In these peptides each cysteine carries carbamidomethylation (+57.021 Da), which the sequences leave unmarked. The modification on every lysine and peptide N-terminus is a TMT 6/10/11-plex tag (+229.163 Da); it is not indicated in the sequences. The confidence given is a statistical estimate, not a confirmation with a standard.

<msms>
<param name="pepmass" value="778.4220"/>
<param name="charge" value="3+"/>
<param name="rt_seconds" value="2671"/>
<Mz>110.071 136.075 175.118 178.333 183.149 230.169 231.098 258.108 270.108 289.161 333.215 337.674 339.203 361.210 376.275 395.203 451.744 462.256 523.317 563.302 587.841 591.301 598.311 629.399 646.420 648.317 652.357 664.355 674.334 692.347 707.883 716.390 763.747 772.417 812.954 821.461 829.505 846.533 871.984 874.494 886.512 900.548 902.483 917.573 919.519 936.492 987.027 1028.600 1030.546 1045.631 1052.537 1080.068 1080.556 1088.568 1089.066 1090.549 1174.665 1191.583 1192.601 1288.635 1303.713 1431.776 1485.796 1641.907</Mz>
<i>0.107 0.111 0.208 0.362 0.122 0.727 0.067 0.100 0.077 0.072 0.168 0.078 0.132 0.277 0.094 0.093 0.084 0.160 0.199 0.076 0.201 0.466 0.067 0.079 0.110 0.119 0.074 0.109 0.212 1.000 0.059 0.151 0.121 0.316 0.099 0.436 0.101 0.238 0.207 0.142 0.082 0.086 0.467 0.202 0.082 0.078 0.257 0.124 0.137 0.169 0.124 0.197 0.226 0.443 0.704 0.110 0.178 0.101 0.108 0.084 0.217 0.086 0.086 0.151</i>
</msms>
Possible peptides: {"MTETPIQEEQASIKNR": 0.99}
Mods: only the fixed ones
Elemental formula: C93[13C]8H171N25[15N]2O33S
Precursor error: -0.9 ppm
From protein: Ran-binding protein 10 (RANBP10, Q6VN20)
Taxon: Homo sapiens
Neutral mass: 2332.244 Da
Labelled peaks: 175.118: y1, 230.169: whole tag, 231.098: internal TE, 258.108: internal QE, 289.161: y2, 333.215: a1, 339.203: internal PIQ, 361.210: b1, 462.256: b2, 523.317: y7^2+, 563.302: a3, 587.841: y8^2+, 591.301: b3, 629.399: y3-NH3, 646.420: y3, 652.357: y9^2+, 664.355: a4, 674.334: b4-H2O, 692.347: b4, 707.883: y10-NH3^2+, 716.390: y10^2+, 772.417: precursor-H2O^3+, 812.954: y12-NH3^2+, 821.461: y12^2+, 829.505: y5-NH3, 846.533: y5, 871.984: y13^2+, 874.494: a6, 900.548: y6-NH3, 902.483: b6, 917.573: y6, 936.492: y14^2+, 987.027: y15^2+, 1028.600: y7-NH3, 1030.546: b7, 1045.631: y7, 1080.068: b15^2+, 1174.665: y8, 1288.635: b9, 1303.713: y9, 1431.776: y10, 1641.907: y12

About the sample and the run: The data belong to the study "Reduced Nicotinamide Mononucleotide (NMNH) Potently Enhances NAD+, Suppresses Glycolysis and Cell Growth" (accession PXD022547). Material from Homo sapiens was analysed. Protease: trypsin. Setup: Orbitrap Fusion Lumos, HCD.